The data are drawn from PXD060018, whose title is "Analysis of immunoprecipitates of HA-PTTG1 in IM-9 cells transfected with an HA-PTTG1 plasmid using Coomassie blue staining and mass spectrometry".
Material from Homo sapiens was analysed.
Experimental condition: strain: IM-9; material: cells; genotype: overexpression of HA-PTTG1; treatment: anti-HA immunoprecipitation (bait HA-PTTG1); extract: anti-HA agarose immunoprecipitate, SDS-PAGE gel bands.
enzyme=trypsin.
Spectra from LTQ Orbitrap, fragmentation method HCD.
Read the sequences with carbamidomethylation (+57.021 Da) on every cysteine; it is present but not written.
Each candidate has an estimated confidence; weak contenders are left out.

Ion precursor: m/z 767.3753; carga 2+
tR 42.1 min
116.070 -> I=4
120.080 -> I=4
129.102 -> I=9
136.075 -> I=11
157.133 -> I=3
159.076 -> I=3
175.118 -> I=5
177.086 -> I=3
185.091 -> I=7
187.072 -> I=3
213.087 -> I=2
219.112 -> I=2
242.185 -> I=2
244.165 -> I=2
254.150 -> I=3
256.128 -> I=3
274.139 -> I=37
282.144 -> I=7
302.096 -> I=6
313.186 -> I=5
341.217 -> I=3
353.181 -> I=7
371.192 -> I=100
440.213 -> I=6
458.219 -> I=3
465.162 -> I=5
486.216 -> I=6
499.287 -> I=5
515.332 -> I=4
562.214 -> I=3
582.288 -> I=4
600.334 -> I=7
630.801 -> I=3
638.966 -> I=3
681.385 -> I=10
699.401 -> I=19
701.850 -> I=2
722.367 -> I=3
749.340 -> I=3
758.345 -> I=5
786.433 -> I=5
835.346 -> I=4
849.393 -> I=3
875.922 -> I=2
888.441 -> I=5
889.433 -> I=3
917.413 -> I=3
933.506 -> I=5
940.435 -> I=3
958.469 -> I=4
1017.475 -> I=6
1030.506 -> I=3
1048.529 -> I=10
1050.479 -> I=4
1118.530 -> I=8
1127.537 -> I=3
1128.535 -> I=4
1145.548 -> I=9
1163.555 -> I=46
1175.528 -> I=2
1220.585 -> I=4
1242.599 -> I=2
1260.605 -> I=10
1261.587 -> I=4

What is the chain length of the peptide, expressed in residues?
Residue count: 15.

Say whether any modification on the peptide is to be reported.
No modifications to list.

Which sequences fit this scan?
LKGEATVSFDDPPSA
Match probability: 0.99
Other contenders: none found

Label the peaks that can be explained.
120.080: imm F; 159.076: y_2-18; 177.086: y_2; 185.091: internal PS; 187.072: internal GE; 213.087: internal DP; 242.185: b_2; 256.128: y_3-18; 274.139: y_3; 282.144: internal PPS; 353.181: y_4-18; 371.192: y_4; 465.162: internal SFDD; 486.216: y_5; 499.287: b_5; 600.334: b_6; 681.385: b_7-18; 699.401: b_7; 786.433: b_8; 835.346: y_8; 933.506: b_9; 1048.529: b_10; 1145.548: b_11-18; 1163.555: b_11; 1242.599: b_12-18; 1260.605: b_12

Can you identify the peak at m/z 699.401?
m/z 699.401 is due to b_7, that is, the first 7 residues (LKGEATV), charge 1+.

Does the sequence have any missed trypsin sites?
Count: 1. Location: after K2.

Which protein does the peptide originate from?
RNA-binding protein FUS (FUS, P35637), residues 333 to 347.